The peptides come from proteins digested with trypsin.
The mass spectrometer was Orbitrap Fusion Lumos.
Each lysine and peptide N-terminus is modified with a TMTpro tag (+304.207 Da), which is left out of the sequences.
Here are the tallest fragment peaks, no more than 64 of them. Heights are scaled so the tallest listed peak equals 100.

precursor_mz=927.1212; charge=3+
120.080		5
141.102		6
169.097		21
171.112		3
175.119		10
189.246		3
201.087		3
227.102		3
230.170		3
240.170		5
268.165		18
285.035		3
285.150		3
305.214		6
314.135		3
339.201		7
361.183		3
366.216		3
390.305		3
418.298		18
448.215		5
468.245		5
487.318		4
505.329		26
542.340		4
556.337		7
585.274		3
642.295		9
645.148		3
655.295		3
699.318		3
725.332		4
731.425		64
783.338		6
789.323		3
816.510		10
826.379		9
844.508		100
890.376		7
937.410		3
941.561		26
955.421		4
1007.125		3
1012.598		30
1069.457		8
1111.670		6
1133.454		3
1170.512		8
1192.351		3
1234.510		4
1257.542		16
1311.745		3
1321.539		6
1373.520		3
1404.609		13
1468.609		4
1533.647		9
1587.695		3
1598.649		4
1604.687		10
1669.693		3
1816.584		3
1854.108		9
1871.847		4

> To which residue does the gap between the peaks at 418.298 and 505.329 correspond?
Gap 87.031: serine (S), residue mass 87.032.

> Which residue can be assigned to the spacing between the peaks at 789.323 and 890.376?
Between the peaks lies a gap of 101.053, matching threonine (T), for which the residue mass is 101.048.

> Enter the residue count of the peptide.
The peptide has 23 residues.

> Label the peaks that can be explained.
175.119 (y1 +R) | 361.183 (y3 +AD) | 448.215 (y4 +S) | 585.274 (y5 +H) | 642.295 (y6 +G) | 789.323 (y7 +M(ox)) | 890.376 (y8 +T) | 1133.454 (y10 +NE) | 1234.510 (y11 +T) | 1321.539 (y12 +S) | 1468.609 (y13 +F) | 418.298 (b1 +L) | 505.329 (b2 +S) | 731.425 (b4 +PE) | 844.508 (b5 +L) | 941.561 (b6 +P) | 1012.598 (b7 +A) | 1111.670 (b8 +V) | 1311.745 (b10 +AE) | 725.332 (y7-CH4SO) | 826.379 (y8-CH4SO) | 955.421 (y9-CH4SO) | 1069.457 (y10-CH4SO) | 1170.512 (y11-CH4SO) | 1257.542 (y12-CH4SO) | 1404.609 (y13-CH4SO) | 1533.647 (y14-CH4SO) | 1604.687 (y15-CH4SO) | 1871.847 (y18-CH4SO) | 487.318 (b2-H2O) | 390.305 (a1) | 816.510 (a5) | 141.102 (PA-CO internal) | 169.097 (PA internal) | 171.112 (AV internal) | 201.087 (AE internal) | 227.102 (PE internal) | 268.165 (PAV internal) | 314.135 (SPE internal) | 339.201 (PAVA internal) | 468.245 (PAVAE internal) | 120.080 (imm F) | 305.214 (tag ion)

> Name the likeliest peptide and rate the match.
  LSPELPAVAEFSTNETM(ox)GHSADR (confidence 0.99)

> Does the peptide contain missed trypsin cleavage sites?
Missed sites: 0.

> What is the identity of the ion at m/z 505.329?
The peak at m/z 505.329 is the ion b2, which here means the first 2 residues (LS), charge 1+.